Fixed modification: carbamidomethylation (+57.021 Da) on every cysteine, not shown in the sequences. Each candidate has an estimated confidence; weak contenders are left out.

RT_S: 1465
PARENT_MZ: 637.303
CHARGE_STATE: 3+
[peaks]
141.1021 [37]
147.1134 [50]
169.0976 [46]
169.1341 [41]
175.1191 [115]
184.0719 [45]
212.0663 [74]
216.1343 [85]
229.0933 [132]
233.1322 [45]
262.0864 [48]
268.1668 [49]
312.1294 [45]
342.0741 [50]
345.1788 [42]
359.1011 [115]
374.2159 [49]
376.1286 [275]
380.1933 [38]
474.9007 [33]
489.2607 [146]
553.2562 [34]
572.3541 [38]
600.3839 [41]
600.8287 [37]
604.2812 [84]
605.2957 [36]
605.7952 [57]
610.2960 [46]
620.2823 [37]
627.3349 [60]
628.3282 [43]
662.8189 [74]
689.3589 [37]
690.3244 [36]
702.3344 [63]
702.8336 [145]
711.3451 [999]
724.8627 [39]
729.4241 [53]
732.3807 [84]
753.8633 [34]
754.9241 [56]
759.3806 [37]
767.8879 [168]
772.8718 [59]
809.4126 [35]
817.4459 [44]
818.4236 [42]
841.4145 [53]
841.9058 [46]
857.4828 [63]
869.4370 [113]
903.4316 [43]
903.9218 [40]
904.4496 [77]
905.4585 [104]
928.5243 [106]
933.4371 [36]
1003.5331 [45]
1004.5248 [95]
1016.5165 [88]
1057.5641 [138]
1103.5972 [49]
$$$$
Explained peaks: y1 = 175.1191 | b2-NH3 = 212.0663 | b2 = 229.0933 | internal-NM[Oxidation] = 262.0864 | b3-CH4SO = 312.1294 | b3-NH3 = 359.1011 | b3 = 376.1286 | y3 = 489.2607 | internal-PNGHF = 553.2562 | y4 = 604.2812 | y9^2 = 605.7952 | y10^2 = 662.8189 | y11-H2O^2 = 702.3344 | y11-NH3^2 = 702.8336 | y11^2 = 711.3451 | y5 = 732.3807 | y12-NH3^2 = 759.3806 | y12^2 = 767.8879 | y13^2 = 841.4145 | y6 = 869.4370 | y7 = 1016.5165
Potential peptides:
#1 NNM[Oxidation]IPNGHFHKDWQR: 99%
Molecular formula: C83H120N28O23S
Explained intensity: 57%
Backbone bonds with an ion: 11 of 14
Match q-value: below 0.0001
Protein: 60S ribosomal protein L13 (100116342, K7IV97)
Organism: Nasonia vitripennis

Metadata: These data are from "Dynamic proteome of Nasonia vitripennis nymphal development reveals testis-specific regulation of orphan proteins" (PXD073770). Material from Nasonia vitripennis was analysed. Digestion was done with trypsin. For these measurements the instrument was Q Exactive HF.